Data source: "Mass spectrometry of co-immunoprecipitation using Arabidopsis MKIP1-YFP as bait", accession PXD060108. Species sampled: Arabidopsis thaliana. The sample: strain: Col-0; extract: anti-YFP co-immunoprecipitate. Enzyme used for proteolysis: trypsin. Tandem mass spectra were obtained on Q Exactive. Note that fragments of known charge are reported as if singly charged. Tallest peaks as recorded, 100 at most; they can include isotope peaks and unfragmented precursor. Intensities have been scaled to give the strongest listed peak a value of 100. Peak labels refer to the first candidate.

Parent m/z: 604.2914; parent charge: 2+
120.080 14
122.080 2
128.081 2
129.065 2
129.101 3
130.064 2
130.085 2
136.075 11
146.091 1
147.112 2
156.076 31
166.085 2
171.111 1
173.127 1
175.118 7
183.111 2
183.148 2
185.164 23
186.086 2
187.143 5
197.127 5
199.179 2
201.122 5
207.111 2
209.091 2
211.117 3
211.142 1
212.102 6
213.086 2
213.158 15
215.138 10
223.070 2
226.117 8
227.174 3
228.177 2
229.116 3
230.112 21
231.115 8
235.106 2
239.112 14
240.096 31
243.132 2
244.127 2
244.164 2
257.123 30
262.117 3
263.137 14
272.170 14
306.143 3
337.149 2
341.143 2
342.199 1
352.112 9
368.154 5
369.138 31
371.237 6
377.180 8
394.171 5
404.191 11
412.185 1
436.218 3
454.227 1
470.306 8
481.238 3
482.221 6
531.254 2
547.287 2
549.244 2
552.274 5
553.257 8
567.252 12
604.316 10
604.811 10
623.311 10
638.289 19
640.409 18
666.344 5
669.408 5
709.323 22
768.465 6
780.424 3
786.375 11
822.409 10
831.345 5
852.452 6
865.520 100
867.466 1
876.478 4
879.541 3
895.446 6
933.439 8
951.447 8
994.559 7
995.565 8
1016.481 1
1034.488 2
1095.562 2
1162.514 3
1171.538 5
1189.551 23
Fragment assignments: {"156.08": "y1", "369.14": "b3-17", "240.10": "b2-17", "257.12": "b2", "709.32": "y6", "638.29": "y5", "239.11": "b2-18", "120.08": "immonium F", "567.25": "y4", "786.38": "b7-18", "404.19": "y3", "136.08": "immonium Y", "623.31": "b6-18", "822.41": "y7", "951.45": "b8", "553.26": "b5-17", "933.44": "b8-18", "482.22": "b4-17", "368.15": "b3-18", "394.17": "internal-YFT-18", "552.27": "b5-18", "306.14": "internal-AAY", "481.24": "b4-18", "1034.49": "b9-18", "531.25": "y9-18^2", "549.24": "y4-18", "412.19": "internal-YFT"}
Call: QQELAAYFTH (prob. 99%)
Modified residues: none | Chemical formula: C55H78N14O17 | Monoisotopic mass: 1206.5669 Da | Mass error: +1.1 ppm | Explained intensity: 40% | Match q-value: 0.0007 | Observed mass: 1206.568 Da | Termini: one end was not made by the enzyme | Stretches of unproven order: none